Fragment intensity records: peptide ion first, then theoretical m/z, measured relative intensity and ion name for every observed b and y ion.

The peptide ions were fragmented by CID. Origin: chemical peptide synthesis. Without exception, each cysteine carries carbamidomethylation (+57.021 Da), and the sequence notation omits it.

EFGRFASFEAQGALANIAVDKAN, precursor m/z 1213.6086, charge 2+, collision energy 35
447.220(110) (y4); 490.241(40) (b4)
546.288(70) (y5); 578.820(10) (y12++)
617.325(160) (y6); 637.309(40) (b5)
699.826(20) (b13++); 708.346(120) (b6)
730.409(60) (y7); 756.367(30) (b14++)
791.886(10) (b15++); 795.378(90) (b7)
844.452(130) (y8); 848.908(30) (b16++)
905.450(150) (b17++); 915.489(150) (y9)
940.968(70) (b18++); 942.447(190) (b8)
968.992(10) (y19++); 990.502(30) (b19++)
1028.573(150) (y10); 1047.042(20) (y20++)
1048.016(70) (b20++); 1071.489(440) (b9)
1075.553(180) (y21++); 1099.611(70) (y11)
1112.063(70) (b21++); 1142.526(220) (b10)
1147.582(999) (b22++); 1149.087(380) (y22++)
1156.632(310) (y12); 1270.585(380) (b11)
1284.691(40) (y13); 1327.607(90) (b12)
1355.728(200) (y14); 1398.644(330) (b13)
1484.770(110) (y15); 1511.728(380) (b14)
1582.765(330) (b15); 1631.839(30) (y16)
1696.808(170) (b16); 1718.871(60) (y17)
1789.908(20) (y18); 1809.892(370) (b17)
1880.929(170) (b18); 1936.976(10) (y19)
1979.997(220) (b19)

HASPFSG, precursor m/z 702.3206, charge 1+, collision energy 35
209.103(90) (b2); 296.135(360) (b3)
310.140(80) (y3); 393.188(20) (b4)
407.193(370) (y4); 494.225(999) (y5)
540.257(120) (b5); 565.262(40) (y6)
627.289(160) (b6)

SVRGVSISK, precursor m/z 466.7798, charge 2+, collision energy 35
147.113(110) (y1); 187.108(999) (b2)
217.634(70) (y4++); 234.145(370) (y2)
343.209(60) (b3); 347.229(50) (y3)
350.211(30) (b7++); 373.730(20) (y7++)
393.727(60) (b8++); 400.230(20) (b4)
423.264(20) (y8++); 434.261(170) (y4)
499.299(120) (b5); 586.331(200) (b6)
590.351(80) (y6); 699.415(929) (b7)
746.452(30) (y7); 786.447(589) (b8)

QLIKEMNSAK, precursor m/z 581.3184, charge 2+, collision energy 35
242.150(100) (b2); 517.289(400) (y9++)
550.265(999) (y5); 679.308(200) (y6)
807.403(300) (y7); 920.487(400) (y8)
1015.524(200) (b9)